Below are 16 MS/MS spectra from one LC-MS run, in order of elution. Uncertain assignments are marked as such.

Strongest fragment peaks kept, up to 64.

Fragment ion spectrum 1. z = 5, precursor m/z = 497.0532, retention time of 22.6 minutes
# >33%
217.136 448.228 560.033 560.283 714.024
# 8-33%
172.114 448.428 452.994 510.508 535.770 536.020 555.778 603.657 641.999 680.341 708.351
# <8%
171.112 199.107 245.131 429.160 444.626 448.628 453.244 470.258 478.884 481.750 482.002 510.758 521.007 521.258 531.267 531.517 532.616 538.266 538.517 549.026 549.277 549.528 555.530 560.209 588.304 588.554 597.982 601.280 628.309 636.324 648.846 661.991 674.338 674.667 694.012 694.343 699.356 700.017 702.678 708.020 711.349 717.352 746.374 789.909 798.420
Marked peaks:
y8^2: 470.26
y12^2: 648.85
y15^2 +PTT: 798.42
y15^3: 532.62
y17^3 +GR: 603.66
y18^3 +D: 642.00
y19^3 +D: 680.34
y20^3 +T: 714.02
y21^3 +P: 746.37
y21^5: 448.23
b2 +ML: 245.13
y15-17^2: 789.91
a2: 217.14
int. PTDD: 429.16
y21^5+i: 448.43
y21^5+2i: 448.63
Interpretation: MLPTDDGRPTTSGGRPQTANRPR
Certainty: 0.80
Alternative assignments: none of these, probability 0.20

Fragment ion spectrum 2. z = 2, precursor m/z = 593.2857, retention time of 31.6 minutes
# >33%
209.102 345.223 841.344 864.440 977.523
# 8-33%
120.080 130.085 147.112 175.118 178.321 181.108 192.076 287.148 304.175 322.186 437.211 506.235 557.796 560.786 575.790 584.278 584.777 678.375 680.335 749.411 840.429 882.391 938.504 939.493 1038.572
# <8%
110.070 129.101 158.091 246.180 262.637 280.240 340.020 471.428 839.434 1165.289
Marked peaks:
y1 +R: 175.12
y3 +LG: 345.22
y6 +GYD: 680.34
y8 +SD: 882.39
b2 +FR: 304.18
b4 +SD: 506.24
b7 +GYD: 841.34
y1-17: 158.09
b2-17: 287.15
precursor-18^2: 584.28
precursor-17^2: 584.78
Imm-F: 120.08
Interpretation: FRSDGYDLGR
Certainty: 0.75
Alternative assignments: none of these, probability 0.25

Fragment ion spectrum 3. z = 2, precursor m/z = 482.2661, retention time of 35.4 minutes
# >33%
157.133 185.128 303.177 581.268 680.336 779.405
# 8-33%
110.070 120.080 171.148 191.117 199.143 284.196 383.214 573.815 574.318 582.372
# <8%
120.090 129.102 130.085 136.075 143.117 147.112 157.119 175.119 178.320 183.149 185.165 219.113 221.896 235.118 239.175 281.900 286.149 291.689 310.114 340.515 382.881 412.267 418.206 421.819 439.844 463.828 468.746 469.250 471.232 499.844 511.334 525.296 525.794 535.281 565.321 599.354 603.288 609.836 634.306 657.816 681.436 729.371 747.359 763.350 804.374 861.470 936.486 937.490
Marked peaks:
y1 +R: 175.12
y2 +Q: 303.18
y3 +D: 418.21
y4 +Y: 581.27
y5 +V: 680.34
y6 +V: 779.41
b2 +AI: 185.13
b3 +V: 284.20
y2-17: 286.15
a2: 157.13
int. VV-28: 171.15
int. VV: 199.14
Imm-Y: 136.08
Interpretation: AIVVYDQR
Certainty: 0.95
Matched intensity: 64%; Bond coverage: 6 of 7

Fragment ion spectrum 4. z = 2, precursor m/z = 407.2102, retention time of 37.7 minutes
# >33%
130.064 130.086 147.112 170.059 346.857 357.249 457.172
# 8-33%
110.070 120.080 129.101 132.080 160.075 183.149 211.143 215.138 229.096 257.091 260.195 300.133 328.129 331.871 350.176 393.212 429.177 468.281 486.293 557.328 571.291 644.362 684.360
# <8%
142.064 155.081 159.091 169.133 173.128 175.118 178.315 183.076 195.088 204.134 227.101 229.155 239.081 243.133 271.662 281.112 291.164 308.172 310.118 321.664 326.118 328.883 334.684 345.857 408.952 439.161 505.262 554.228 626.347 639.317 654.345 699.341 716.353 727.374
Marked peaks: nothing assigned
Interpretation: unknown

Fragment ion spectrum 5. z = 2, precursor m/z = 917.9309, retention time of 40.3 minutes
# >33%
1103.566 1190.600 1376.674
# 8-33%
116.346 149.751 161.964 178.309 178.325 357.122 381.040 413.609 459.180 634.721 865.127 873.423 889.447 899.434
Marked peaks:
y13: 1103.57
y14 +S: 1190.60
y15 +W: 1376.67
b5: 459.18
y19-18^2: 873.42
Interpretation: ASDNAWSPAGTATASAAASK
Certainty: 0.60
Alternative assignments: none of these, probability 0.40

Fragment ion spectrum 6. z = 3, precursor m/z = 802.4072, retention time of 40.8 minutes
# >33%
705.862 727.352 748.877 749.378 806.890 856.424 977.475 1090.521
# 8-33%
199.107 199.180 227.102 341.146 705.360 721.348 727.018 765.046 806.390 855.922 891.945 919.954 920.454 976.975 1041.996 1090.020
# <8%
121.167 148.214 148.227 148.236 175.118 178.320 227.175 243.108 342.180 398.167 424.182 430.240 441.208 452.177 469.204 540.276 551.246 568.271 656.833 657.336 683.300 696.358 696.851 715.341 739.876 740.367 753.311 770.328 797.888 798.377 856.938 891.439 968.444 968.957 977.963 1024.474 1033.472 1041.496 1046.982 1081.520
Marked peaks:
y1 +R: 175.12
y4 +PAS: 430.24
y13^2: 656.83
y14^2 +P: 705.36
y15^2 +S: 748.88
y16^2 +D: 806.39
y17^2 +V: 855.92
y18^2 +A: 891.44
y19^2 +G: 919.95
y20^2 +N: 976.98
y21^2 +E: 1041.50
y22^2 +P: 1090.02
y22^3: 727.02
b2 +LL: 227.18
y14-18^2: 696.36
y14-17^2: 696.85
y15-18^2: 739.88
y15-17^2: 740.37
a2: 199.18
int. NGA: 243.11
int. PEN: 341.15
int. PENG: 398.17
int. PENGA: 469.20
int. PENGAV: 568.27
y13^2+i: 657.34
y14^2+i: 705.86
y15^2+i: 749.38
y16^2+i: 806.89
Interpretation: LLPENGAVDSPPSGSPATERPASR
Certainty: 0.99
Matched intensity: 50%; Bond coverage: 12 of 23

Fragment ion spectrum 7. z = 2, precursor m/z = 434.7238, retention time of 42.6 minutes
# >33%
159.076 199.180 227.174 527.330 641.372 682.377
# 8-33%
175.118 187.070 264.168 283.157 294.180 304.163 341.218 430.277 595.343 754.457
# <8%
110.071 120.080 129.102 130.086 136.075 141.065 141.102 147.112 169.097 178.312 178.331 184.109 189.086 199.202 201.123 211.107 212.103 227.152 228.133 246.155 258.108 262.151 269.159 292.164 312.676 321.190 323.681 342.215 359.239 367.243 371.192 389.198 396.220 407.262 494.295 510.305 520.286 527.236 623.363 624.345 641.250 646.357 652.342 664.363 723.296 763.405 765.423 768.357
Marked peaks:
y1 +K: 147.11
y2 +F: 294.18
y3 +L: 407.26
y4 +S: 494.30
y5 +T: 595.34
y6 +S: 682.38
b2 +DA: 187.07
y1-18: 129.10
y1-17: 130.09
y6-18: 664.36
a2: 159.08
Imm-F: 120.08
Interpretation: DASTSLFK
Certainty: 0.95
Matched intensity: 25%; Bond coverage: 6 of 7

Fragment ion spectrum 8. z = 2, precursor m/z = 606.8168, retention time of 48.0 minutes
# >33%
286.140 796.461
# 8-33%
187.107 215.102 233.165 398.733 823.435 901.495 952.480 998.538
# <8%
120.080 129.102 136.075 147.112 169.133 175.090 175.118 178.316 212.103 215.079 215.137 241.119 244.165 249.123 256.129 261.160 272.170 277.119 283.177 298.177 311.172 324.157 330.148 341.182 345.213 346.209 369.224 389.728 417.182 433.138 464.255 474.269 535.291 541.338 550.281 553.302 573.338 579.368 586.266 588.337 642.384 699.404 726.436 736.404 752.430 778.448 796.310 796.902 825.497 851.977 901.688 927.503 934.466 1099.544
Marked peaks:
y1 +K: 147.11
y2 +P: 244.17
y3 +T: 345.21
y5 +PV: 541.34
y6 +T: 642.38
y7 +G: 699.40
y8 +P: 796.46
y8^2: 398.73
y9 +M: 927.50
y9^2: 464.26
y10 +A: 998.54
b2 +DV: 215.10
b3 +A: 286.14
b4 +M: 417.18
y1-18: 129.10
y8-18: 778.45
y8-18^2: 389.73
a2: 187.11
int. PGT: 256.13
int. TPV: 298.18
int. PGTPVT: 553.30
Interpretation: DVAMPGTPVTPK
Certainty: 0.99
Matched intensity: 65%; Bond coverage: 9 of 11

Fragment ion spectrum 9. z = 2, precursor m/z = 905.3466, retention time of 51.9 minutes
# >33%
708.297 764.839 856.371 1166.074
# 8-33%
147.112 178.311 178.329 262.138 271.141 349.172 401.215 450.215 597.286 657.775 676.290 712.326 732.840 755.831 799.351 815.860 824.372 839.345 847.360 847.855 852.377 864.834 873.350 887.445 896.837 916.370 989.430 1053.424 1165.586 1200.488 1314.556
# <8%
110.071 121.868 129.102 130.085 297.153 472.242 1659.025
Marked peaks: nothing assigned
Interpretation: no reliable match

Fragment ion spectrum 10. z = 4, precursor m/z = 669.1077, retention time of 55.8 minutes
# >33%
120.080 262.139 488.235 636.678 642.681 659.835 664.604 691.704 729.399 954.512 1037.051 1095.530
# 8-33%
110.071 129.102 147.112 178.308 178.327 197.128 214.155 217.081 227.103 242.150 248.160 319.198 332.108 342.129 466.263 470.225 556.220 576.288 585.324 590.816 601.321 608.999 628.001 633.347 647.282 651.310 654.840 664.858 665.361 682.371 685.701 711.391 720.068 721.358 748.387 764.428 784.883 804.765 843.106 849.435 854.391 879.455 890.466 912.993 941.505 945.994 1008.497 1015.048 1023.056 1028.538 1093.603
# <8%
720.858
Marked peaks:
y1 +K: 147.11
y2 +D: 262.14
y4 +PE: 488.24
y5 +L: 601.32
y6 +F: 748.39
y7 +T: 849.44
y17^2: 945.99
b16^3: 585.32
b17^2 +A: 912.99
b17^3: 609.00
b18^3 +T: 642.68
b19^2 +F: 1037.05
b19^3: 691.70
b20^2 +L: 1093.60
b20^3: 729.40
b22^3 +PE: 804.77
b23^3 +D: 843.11
y1-18: 129.10
y4-18: 470.23
b13-17^2: 711.39
b18-18^2: 954.51
b19-17^2: 1028.54
precursor-18^4: 664.60
int. SE: 217.08
int. PE: 227.10
int. AAV: 242.15
int. PED: 342.13
Imm-F: 120.08
precursor-18^4+i: 664.86
Interpretation: ARRPSSQFLRPAAVSEATFLPEDK
Certainty: 0.90
Matched intensity: 58%; Bond coverage: 8 of 23

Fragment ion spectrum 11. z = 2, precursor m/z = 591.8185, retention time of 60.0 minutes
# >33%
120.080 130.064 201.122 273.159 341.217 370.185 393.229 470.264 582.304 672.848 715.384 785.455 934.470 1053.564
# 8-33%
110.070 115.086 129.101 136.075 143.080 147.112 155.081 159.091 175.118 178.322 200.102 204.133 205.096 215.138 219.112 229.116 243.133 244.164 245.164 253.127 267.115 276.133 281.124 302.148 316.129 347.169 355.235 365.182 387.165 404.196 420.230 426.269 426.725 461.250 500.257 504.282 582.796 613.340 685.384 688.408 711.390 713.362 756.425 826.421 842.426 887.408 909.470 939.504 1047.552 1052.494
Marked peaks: nothing assigned
Interpretation: not identified

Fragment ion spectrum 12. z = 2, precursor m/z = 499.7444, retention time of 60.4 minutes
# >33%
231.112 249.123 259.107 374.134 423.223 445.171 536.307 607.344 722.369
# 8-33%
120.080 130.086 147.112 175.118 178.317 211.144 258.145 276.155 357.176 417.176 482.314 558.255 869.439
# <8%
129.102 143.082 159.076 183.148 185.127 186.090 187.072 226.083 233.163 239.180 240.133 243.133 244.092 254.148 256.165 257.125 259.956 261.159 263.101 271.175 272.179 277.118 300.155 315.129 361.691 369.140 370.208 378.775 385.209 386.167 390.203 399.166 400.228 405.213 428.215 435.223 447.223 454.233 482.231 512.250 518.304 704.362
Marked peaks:
y1 +K: 147.11
y2 +E: 276.16
y3 +F: 423.22
y4 +L: 536.31
y5 +A: 607.34
y6 +D: 722.37
y6^2: 361.69
y7 +F: 869.44
y7^2: 435.22
b2 +EF: 277.12
y1-18: 129.10
y1-17: 130.09
y2-18: 258.15
y3-18: 405.21
y6-18: 704.36
b2-18: 259.11
b3-18: 374.13
b4-18: 445.17
b5-18: 558.26
a2: 249.12
int. DA-28: 159.08
int. AL: 185.13
int. DA: 187.07
int. LF-28: 233.16
int. LF: 261.16
int. FD: 263.10
int. DAL: 300.16
int. LFE: 390.20
int. FDAL: 447.22
Imm-F: 120.08
Interpretation: EFDALFEK
Certainty: 0.99
Matched intensity: 71%; Bond coverage: 7 of 7

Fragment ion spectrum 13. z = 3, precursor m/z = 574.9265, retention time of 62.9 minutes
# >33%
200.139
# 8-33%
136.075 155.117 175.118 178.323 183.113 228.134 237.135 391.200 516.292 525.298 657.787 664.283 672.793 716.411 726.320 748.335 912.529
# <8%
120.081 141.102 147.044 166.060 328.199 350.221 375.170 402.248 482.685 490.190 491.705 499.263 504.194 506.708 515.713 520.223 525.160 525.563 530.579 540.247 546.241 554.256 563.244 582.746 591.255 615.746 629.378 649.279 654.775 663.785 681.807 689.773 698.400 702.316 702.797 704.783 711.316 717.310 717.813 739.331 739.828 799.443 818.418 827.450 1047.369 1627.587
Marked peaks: nothing assigned
Interpretation: no confident match

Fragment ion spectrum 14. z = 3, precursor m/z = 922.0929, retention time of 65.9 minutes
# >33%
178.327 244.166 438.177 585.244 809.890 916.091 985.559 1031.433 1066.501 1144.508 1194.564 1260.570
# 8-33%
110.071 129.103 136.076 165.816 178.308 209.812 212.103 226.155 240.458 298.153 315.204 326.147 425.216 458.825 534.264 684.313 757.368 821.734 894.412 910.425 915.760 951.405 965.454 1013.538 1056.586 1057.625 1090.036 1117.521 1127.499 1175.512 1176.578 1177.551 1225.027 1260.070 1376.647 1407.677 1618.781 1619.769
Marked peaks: nothing assigned
Interpretation: unknown

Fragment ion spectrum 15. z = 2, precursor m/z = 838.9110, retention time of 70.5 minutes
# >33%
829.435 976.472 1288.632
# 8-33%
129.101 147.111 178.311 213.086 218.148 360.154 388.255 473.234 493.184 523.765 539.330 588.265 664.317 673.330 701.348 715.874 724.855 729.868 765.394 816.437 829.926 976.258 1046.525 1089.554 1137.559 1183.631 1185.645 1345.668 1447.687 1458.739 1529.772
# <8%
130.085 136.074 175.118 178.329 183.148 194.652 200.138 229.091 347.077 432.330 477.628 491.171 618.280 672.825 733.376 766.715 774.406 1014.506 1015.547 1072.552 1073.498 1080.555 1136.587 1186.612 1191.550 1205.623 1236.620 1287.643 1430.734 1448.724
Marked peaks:
y1 +R: 175.12
y8: 976.47
y9 +L: 1089.55
y10 +F: 1236.62
y12^2 +PD: 724.86
b5: 588.27
b6 +L: 701.35
int. PDF: 360.15
Imm-Y: 136.07
Interpretation: LDPDFLPESEYPVR
Certainty: 0.90
Matched intensity: 27%; Bond coverage: 5 of 13

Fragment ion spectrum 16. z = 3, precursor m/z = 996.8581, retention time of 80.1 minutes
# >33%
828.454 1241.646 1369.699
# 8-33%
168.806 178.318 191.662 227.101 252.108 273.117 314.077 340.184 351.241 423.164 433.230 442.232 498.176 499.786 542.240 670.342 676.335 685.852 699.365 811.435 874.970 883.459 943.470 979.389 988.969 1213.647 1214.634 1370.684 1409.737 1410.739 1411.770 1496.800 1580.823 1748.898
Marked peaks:
y8: 828.45
y9 +D: 943.47
y13: 1369.70
b9: 883.46
b9^2: 442.23
b13: 1241.65
b15 +PA: 1409.74
y8-17: 811.44
y13-18^2: 676.34
b9-18^2: 433.23
a13: 1213.65
int. LPE: 340.18
int. PELSD: 542.24
Interpretation: RPSAELASALSSAPAPLPELSDPPLASTSR
Certainty: 0.60
Alternative assignments: none of these, probability 0.40

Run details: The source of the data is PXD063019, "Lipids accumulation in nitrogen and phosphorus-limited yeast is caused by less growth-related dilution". Species in the dataset: Yarrowia lipolytica and Rhodotorula toruloides. The sample: strain: IFO0880; material: cells; method: label-free data-dependent acquisition, Orbitrap Fusion Lumos. Cleaved with trypsin. The data were collected using HCD fragmentation.